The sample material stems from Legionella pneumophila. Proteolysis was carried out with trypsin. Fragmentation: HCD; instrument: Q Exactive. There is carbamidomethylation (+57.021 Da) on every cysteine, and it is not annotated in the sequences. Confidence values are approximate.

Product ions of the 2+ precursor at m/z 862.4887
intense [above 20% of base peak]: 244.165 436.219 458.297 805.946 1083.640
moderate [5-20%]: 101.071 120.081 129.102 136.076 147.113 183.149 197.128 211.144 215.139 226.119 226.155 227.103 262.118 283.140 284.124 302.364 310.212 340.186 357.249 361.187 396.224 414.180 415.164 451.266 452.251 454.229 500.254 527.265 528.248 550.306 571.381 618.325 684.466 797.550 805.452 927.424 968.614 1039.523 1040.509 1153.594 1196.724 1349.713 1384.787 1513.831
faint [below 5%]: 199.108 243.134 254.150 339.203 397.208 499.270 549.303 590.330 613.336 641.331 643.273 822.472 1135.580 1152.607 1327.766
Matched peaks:
- y2, 244.165
- y15++, 805.946
- y10, 1083.640
- y4, 458.297
- a2, 183.149
- y11, 1196.724
- b2, 211.144
- y2-H2O, 226.155
- y13, 1384.787
- b10, 1040.509
- y3, 357.249
- b5, 528.248
- b11, 1153.594
- y9, 968.614
- y1-H2O, 129.102
- y1, 147.113
- int. PQ[Deamidated], 227.103
- y5, 571.381
- int. PQ[Deamidated]G, 284.124
- int. PQ[Deamidated]GM, 415.164
- int. IT-H2O, 197.128
- y14, 1513.831
- b9, 927.424
- b13-H2O, 1349.713
- a5, 500.254
- b3, 340.186
- int. IT, 215.139
- y7, 797.550
- y6, 684.466
- a6, 613.336
- int. PQ[Deamidated]GMID, 643.273
- int. PQ[Deamidated]-CO, 199.108
- b4, 397.208
- y12, 1327.766
- b11-H2O, 1135.580
- b6, 641.331
Assignment: LPQ[Deamidated]GMIDGNLLITLPK
Estimated probability: 99%
Could also be: none
Modifications: deamidation on Q3 | Chemical formula: C78H134N18O23S | Error: +2.2 ppm | Intensity explained: 70% | Precursor neutral mass: 1722.963 Da | Residues the ladder does not order: G8-N9